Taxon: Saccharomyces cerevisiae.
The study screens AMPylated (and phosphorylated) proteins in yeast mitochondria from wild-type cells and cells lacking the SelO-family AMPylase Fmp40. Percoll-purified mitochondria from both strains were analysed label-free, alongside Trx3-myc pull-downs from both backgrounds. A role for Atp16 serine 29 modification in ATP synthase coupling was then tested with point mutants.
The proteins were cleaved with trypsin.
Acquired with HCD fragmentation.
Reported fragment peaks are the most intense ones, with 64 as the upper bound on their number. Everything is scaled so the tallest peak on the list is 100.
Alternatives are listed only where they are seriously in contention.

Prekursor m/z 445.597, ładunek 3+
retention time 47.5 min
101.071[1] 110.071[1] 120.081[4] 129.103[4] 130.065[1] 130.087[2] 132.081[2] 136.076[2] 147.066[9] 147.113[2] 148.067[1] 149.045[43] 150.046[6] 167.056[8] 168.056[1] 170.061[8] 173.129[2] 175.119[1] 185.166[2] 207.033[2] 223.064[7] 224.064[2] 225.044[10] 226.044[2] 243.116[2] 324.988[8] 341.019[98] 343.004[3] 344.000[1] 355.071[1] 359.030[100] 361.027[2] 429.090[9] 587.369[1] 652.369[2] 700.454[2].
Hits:
* IVNNGHLLWIR (prob. 0.90)
Modifications: none
Calculated monoisotopic mass: 1333.7619 Da
Intensity explained: 2%
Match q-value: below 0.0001
From protein: ATPase synthesis protein 25, mitochondrial (ATP25, Q03153)
Location: 563-573
What each peak is: imm. H at 110.071, y1 at 175.119, a2 at 185.166, y4 at 587.369, y5 at 700.454